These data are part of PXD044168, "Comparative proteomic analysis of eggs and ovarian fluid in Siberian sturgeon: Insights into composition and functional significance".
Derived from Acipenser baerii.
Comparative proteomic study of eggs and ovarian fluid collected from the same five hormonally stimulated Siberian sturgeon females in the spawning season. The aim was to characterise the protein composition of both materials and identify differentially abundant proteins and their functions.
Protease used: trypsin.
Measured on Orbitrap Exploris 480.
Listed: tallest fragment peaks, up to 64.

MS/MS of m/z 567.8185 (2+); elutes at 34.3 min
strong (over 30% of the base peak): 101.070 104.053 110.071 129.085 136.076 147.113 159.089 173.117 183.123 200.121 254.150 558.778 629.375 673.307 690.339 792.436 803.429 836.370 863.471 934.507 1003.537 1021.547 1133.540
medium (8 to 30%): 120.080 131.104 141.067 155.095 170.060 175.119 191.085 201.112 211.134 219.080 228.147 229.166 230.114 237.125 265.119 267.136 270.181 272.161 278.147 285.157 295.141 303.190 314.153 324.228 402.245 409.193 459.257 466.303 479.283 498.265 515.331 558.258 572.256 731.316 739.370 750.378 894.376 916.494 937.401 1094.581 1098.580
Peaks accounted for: y1 +R = 175.119, y3 +VQ = 402.245, y4 +L = 515.331, y5 +N = 629.375, y6 +Y = 792.436, y7 +A = 863.471, y8 +A = 934.507, y9 +S = 1021.547, b3 +LSA = 272.161, y9-H2O = 1003.537, b3-H2O = 254.150, int(SAA) = 230.114, immonium Q = 101.070, immonium Y = 136.076
Candidates:
1) LSAAYNLVQR	99%
PTMs: none
Elemental formula: C50H83N15O15
Calculated monoisotopic mass: 1133.6193 Da
Precursor mass error: +2.8 ppm
Explained intensity: 33%
Cleavages seen: 8 of 9
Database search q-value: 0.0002